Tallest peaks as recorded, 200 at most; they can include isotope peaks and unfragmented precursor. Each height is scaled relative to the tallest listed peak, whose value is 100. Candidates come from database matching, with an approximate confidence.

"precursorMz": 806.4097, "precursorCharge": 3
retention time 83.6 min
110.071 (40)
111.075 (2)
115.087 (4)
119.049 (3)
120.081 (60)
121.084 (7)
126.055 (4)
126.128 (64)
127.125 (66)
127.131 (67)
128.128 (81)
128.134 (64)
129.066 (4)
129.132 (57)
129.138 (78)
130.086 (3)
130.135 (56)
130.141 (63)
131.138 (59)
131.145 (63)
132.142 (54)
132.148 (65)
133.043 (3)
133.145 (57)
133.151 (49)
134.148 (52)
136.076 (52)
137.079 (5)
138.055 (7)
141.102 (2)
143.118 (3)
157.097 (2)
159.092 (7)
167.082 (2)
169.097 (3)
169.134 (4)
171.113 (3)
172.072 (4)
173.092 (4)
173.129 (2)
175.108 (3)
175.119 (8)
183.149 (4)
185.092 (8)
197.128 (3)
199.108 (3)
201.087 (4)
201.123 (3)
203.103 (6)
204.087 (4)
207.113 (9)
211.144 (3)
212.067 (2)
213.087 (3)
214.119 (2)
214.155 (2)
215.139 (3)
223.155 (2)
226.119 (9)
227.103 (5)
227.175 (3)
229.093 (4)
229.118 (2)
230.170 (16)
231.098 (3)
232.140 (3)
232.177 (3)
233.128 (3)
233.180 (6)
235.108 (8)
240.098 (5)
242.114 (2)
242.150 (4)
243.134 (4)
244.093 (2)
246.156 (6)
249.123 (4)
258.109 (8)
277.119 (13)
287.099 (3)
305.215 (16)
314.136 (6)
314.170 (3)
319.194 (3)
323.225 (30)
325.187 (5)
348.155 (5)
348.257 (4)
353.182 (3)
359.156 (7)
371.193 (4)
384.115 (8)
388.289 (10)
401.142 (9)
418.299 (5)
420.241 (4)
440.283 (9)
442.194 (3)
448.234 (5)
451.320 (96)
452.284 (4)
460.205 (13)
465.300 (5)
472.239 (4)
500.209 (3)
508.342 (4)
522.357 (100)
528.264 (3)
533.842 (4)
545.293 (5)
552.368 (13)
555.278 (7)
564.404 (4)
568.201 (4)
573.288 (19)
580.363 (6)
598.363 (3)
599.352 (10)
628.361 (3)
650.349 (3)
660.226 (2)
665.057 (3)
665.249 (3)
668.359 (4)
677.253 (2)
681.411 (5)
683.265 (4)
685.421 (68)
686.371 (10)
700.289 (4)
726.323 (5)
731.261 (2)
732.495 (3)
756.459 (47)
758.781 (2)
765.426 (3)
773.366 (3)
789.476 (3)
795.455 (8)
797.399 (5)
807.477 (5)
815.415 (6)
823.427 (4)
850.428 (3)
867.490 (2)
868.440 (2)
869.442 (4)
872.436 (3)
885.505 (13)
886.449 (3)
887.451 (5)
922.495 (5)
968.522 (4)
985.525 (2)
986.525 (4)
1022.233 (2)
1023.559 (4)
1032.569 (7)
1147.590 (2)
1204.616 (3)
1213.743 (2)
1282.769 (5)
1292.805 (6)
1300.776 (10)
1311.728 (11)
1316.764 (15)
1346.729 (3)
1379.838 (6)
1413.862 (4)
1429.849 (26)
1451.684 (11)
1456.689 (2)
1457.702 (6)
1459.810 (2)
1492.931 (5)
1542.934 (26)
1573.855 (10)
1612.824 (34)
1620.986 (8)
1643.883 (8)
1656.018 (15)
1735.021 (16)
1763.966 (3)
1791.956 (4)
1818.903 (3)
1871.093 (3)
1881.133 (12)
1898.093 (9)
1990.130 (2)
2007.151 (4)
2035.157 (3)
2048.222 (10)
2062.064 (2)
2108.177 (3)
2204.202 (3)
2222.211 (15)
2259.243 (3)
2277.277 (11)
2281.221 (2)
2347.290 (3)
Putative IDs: {"TTEQLIEAVNNGDFEAYAK[TMTpro]": "99%"}
Elemental formula: C100[13C]7H166N24[15N]2O37 | Share of listed intensity explained: 69% | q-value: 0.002 | Protein match: Calcium/calmodulin-dependent protein kinase type II subunit beta (Camk2b, P08413) | Measured neutral mass: 2416.207 Da
Annotation: 451.32 y1+, 522.36 y2+, 685.42 y3+, 756.46 y4+, 885.51 y5+, 1032.57 y6+, 1147.59 y7+, 1204.62 y8+, 203.10 b2+, 460.21 b4+, 573.29 b5+, 686.37 b6+, 815.42 b7+, 886.45 b8+, 985.53 b9+, 867.49 y5-H2O+, 185.09 b2-H2O+, 314.14 b3-H2O+, 442.19 b4-H2O+, 555.28 b5-H2O+, 668.36 b6-H2O+, 797.40 b7-H2O+, 868.44 b8-H2O+, 175.11 a2+, 545.29 a5+, 143.12 int. AV-CO, 171.11 int. AV, 172.07 int. NG, 173.09 int. EA-CO, 201.09 int. EA, 207.11 int. AY-CO, 213.09 int. TE-H2O, 214.12 int. VN, 214.16 int. QL-CO, 215.14 int. IE-CO, 227.18 int. LI, 229.09 int. NN, 231.10 int. TE, 235.11 int. AY, 240.10 int. EQ-H2O, 242.15 int. QL, 243.13 int. IE, 249.12 int. FE-CO, 258.11 int. EQ, 277.12 int. FE, 287.10 int. NGD, 314.17 int. IEA, 348.16 int. FEA, 353.18 int. EQL-H2O, 359.16 int. TEQ, 371.19 int. EQL, 401.14 int. NNGD, 472.24 int. TEQL, 120.08 immonium F, 136.08 immonium Y, 305.22 cleaved tag, 126.13 reporter ion, 127.13 reporter ion, 127.13 reporter ion, 128.13 reporter ion, 128.13 reporter ion, 129.13 reporter ion, 129.14 reporter ion, 130.14 reporter ion, 130.14 reporter ion, 131.14 reporter ion, 131.15 reporter ion, 132.14 reporter ion, 132.15 reporter ion, 133.15 reporter ion, 133.15 reporter ion, 134.15 reporter ion, 121.08 immonium F iso1, 137.08 immonium Y iso1

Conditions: Organism of origin: Rattus norvegicus. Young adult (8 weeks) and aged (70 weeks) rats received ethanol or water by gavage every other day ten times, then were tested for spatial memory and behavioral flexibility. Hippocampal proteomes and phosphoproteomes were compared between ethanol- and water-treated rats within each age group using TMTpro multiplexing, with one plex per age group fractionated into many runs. Sample conditions: material: hippocampus; time: young adult (8 weeks old at start); tmt mix: ethanol gavage and water gavage rats; fraction: 13. Enzymatic digestion was performed using trypsin. MS instrument: Q Exactive HF.